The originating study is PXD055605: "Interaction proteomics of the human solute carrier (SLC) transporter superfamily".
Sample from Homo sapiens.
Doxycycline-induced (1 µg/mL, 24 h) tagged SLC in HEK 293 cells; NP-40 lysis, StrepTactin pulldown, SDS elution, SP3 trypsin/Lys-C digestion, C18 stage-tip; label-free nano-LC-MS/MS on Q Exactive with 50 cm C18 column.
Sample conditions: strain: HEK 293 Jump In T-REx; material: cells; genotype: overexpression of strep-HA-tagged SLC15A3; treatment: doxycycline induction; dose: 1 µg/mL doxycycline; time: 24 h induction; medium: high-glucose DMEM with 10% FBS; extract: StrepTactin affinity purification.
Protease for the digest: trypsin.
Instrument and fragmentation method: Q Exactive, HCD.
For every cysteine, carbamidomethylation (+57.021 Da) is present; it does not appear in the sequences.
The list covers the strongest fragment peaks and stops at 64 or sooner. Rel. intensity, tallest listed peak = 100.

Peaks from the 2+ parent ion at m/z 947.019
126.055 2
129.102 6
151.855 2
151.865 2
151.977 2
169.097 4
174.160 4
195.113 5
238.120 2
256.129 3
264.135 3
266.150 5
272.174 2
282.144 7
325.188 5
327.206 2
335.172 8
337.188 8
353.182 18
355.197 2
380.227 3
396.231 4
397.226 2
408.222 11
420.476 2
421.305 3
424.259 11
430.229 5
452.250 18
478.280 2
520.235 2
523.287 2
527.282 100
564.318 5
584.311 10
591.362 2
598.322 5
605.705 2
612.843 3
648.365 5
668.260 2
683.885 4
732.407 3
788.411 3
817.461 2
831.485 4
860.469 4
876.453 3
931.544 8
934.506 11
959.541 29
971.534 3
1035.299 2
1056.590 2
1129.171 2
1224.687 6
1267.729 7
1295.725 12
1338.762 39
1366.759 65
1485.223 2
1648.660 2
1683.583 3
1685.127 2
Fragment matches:
* 430.229 = y5
* 527.282 = y6
* 598.322 = y7
* 934.506 = y11
* 396.231 = b4
* 564.318 = b6
* 831.485 = b9
* 959.541 = b10
* 1056.590 = b11
* 1224.687 = b13
* 612.843 = b13 2+
* 1295.725 = b14
* 648.365 = b14 2+
* 1366.759 = b15
* 683.885 = b15 2+
* 732.407 = b16 2+
* 931.544 = a10
* 1267.729 = a14
* 1338.762 = a15
* 169.097 = internal AP
* 195.113 = internal PP
* 238.120 = internal PSA-H2O
* 256.129 = internal PSA
* 264.135 = internal PPS-H2O
* 266.150 = internal PAP
* 282.144 = internal PPS
* 337.188 = internal PPAA
* 353.182 = internal APPS
* 355.197 = internal PSAV
* 408.222 = internal PPAAA
* 452.250 = internal PPSAV
Call: AAPRPAPVAQPPAAAPPSAVG, probability 90%
Formula: C85H137N25O24
Monoisotopic mass: 1892.0268 Da
Intensity explained: 79%
Backbone bonds with an ion: 9 of 20
Measured neutral mass: 1892.023 Da
Cleavage: one end was not made by the enzyme
Order not fixed by the main ion series: A1-R4, P5-A6, P7-A9, P12-A13, P17-G21